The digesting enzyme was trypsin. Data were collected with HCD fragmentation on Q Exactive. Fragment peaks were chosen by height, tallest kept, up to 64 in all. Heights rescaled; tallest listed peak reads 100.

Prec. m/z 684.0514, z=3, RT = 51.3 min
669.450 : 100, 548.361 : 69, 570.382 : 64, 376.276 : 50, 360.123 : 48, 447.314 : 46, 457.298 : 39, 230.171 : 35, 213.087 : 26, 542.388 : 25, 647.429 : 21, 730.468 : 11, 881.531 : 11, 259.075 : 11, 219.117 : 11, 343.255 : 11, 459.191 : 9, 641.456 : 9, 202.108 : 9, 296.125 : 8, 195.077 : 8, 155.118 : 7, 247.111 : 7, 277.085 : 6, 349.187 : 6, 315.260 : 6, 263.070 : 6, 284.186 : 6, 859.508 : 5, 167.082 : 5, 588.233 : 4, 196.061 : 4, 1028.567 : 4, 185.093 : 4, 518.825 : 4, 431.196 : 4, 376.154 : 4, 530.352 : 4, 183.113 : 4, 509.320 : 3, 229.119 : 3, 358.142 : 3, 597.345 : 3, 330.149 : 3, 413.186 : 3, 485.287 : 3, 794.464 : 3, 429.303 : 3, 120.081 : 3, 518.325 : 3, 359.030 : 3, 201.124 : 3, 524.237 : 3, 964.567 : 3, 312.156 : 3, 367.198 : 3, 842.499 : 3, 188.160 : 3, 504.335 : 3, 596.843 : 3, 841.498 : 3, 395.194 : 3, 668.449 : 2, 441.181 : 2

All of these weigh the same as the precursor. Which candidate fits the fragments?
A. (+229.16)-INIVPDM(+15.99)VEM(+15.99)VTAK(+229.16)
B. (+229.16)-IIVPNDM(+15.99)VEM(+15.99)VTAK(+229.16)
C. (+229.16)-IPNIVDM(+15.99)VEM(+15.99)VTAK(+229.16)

Choice A ((+229.16)-INIVPDM(+15.99)VEM(+15.99)VTAK(+229.16)). Counting the matched b and y ions gives 11 for A, 8 for B and 8 for C.

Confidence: high, 99%
Fragment ions: 183.113 internal-VT-H2O; 185.093 internal-PD-CO; 201.124 internal-VT; 213.087 internal-PD; 219.117 internal-M(+15.99)V-CO; 229.119 internal-VE; 230.171 intact tag; 247.111 internal-M(+15.99)V; 259.075 internal-EM(+15.99)-H2O; 263.070 internal-DM(+15.99); 277.085 internal-EM(+15.99); 312.156 internal-VPD; 315.260 a1; 343.255 b1; 358.142 internal-M(+15.99)VE-H2O; 360.123 internal-PDM(+15.99); 376.154 internal-M(+15.99)VE; 376.276 y1; 429.303 a2; 447.314 y2; 457.298 b2; 459.191 internal-VPDM(+15.99); 530.352 y3-H2O; 542.388 a3; 548.361 y3; 570.382 b3; 588.233 internal-PDM(+15.99)VE; 641.456 a4; 647.429 y4; 669.450 b4; 730.468 y5-CH4SO; 794.464 y5; 859.508 y6-CH4SO; 881.531 b6; 964.567 b7-CH4SO; 1028.567 b7